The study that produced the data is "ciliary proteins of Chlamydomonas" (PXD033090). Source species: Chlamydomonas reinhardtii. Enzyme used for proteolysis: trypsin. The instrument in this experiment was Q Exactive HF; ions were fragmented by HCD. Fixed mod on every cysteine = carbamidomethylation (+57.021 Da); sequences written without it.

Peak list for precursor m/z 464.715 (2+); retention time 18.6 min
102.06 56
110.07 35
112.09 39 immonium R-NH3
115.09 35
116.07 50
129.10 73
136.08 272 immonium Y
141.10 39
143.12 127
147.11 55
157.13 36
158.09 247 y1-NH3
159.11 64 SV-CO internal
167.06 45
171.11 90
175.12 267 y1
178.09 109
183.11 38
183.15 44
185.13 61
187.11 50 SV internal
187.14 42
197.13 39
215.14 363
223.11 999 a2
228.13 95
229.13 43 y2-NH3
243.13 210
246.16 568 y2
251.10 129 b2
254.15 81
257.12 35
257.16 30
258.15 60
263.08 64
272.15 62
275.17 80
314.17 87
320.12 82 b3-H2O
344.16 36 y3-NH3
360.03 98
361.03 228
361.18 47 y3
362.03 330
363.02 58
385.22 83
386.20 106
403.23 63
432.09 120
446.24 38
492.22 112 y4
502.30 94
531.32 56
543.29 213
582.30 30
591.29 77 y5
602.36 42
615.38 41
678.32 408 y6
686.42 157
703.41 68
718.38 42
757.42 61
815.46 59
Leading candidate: SYSVMDAR, probability 0.99
Modified residues: none
Elemental formula: C38H61N11O14S
Share of listed intensity explained: 45%
Bonds covered: 6 of 7
From protein: Calpain catalytic domain-containing protein (CHLRE_17g728300v5, A0A2K3CQR8)
Measured neutral mass: 927.415 Da
Order not shown by the fragments: S1-Y2
Looks chimeric with: LEALVQQK/2 at m/z 464.78, with y1 at 147.11; b2 at 243.13; y2 at 275.17; b3 at 314.17; y3 at 403.23; y4 at 502.30; y5 at 615.38; y6 at 686.42; y7 at 815.46